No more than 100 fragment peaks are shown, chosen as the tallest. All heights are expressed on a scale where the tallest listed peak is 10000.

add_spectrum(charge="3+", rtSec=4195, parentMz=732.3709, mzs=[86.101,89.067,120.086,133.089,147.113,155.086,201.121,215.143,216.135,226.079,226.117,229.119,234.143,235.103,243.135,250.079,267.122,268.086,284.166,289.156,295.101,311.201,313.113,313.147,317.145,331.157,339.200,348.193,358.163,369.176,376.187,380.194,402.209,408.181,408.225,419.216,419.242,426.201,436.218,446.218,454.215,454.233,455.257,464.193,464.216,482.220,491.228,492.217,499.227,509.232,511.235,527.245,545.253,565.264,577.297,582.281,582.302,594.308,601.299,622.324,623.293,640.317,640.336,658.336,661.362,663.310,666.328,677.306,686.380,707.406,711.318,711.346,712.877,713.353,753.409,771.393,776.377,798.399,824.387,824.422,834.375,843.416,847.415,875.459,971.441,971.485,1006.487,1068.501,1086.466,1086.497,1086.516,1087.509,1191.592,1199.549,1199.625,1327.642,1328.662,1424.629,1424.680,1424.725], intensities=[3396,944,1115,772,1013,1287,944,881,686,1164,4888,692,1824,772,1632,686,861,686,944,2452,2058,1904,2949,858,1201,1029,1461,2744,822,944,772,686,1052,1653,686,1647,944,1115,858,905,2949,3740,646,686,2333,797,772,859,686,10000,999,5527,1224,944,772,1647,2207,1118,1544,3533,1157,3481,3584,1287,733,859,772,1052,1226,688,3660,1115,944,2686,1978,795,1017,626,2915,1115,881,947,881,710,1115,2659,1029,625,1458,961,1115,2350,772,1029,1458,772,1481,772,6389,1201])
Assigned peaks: 147.113 is y(1), 234.143 is y(2), 348.193 is y(3), 582.281 is y(5), 711.318 is y(6), 824.422 is y(7), 971.485 is y(8), 1086.516 is y(9), 1327.642 is y(12), 1424.725 is y(13), 545.253 is b(5), 658.336 is b(6), 216.135 is y(2)-H2O, 331.157 is y(3)-NH3, 565.264 is y(5)-NH3, 1068.501 is y(9)-H2O, 226.079 is b(2)-H2O, 313.113 is b(3)-H2O, 426.201 is b(4)-H2O, 527.245 is b(5)-H2O, 640.336 is b(6)-H2O, 753.409 is b(7)-H2O, 226.117 is internal-PGA, 339.200 is internal-IPGA, 376.187 is internal-LDF, 601.299 is internal-PGALDF
Match: [+57.0215]-EGSLTLIPGALDFLEYANSK
Confidence: 0.70
Could also be: n/a
Neutral mass: 2194.091 Da

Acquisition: Recorded for this sample: organism: Helicobacter pylori. Enzymatic digestion was performed using trypsin.